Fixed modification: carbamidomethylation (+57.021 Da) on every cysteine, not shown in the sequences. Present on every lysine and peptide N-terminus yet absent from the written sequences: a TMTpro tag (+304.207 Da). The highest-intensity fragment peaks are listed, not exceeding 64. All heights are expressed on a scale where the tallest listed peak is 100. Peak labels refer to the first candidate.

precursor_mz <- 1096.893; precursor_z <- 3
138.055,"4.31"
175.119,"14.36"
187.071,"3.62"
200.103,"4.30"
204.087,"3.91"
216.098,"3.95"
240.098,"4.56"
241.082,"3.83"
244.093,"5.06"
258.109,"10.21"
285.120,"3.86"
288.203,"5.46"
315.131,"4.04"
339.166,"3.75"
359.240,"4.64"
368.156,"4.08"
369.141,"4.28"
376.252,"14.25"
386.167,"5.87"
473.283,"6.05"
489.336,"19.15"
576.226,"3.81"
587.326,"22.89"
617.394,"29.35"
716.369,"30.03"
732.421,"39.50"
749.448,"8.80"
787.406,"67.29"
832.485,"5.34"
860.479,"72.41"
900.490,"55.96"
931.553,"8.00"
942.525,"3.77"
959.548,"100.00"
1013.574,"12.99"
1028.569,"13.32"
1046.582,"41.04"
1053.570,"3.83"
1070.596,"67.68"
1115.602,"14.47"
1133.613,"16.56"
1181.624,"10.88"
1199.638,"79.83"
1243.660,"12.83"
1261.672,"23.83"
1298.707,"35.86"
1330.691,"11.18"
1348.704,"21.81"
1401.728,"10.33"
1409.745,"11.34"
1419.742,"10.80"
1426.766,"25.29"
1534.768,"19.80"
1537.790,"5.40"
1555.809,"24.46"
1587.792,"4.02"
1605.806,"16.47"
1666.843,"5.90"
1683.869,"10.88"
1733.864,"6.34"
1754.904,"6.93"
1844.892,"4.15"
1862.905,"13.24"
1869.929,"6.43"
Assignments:
175.119,y1 +R
288.203,y2 +L
359.240,y3 +A
473.283,y4 +N
587.326,y5 +N
716.369,y6 +E
787.406,y7 +A
900.490,y8 +L
1013.574,y9 +L
1070.596,y10 +G
1199.638,y11 +E
1298.707,y12 +V
1426.766,y13 +Q
1555.809,y14 +E
1683.869,y15 +Q
1754.904,y16 +A
1869.929,y17 +D
376.252,b1 +A
489.336,b2 +L
617.394,b3 +Q
732.421,b4 +D
860.479,b5 +Q
959.548,b6 +V
1046.582,b7 +S
1133.613,b8 +S
1261.672,b9 +Q
1348.704,b10 +S
1419.742,b11 +A
1534.768,b12 +D
1605.806,b13 +A
1733.864,b14 +Q
1862.905,b15 +E
1053.570,y10-17
1181.624,y11-18
1409.745,y13-17
1537.790,y14-18
1666.843,y15-17
942.525,b6-17
1028.569,b7-18
1115.602,b8-18
1243.660,b9-18
1330.691,b10-18
1401.728,b11-18
1587.792,b13-18
1844.892,b15-18
832.485,a5
931.553,a6
187.071,int AD
200.103,int AQ
216.098,int SQ
240.098,int QE-18
244.093,int QD
258.109,int QE
315.131,int DAQ
368.156,int QEQ-18
386.167,int QEQ
Proposed sequence: ALQDQVSSQSADAQEQVEGLLAENNALR
Match confidence: confident
Modified residues: only the fixed ones
Molecular formula: C130[13C]7H227N39[15N]2O52
Theoretical neutral mass: 3287.6554 Da
Share of listed intensity explained: 97%
Source protein: GRIP1-associated protein 1 (Gripap1, Q9JHZ4)
Protein positions: 308-335
Species: Rattus norvegicus
Neutral mass: 3287.657 Da
Order taken from the database: none

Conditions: The biological material was derived from Rattus norvegicus. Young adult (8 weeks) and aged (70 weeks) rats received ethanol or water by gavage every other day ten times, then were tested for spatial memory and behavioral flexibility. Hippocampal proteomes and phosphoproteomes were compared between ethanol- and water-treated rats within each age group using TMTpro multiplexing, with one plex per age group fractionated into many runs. Conditions of this sample: material: hippocampus; time: aged (70 weeks old at start); tmt mix: ethanol gavage and water gavage rats; fraction: 13. Enzyme: trypsin. Data acquired on Q Exactive HF.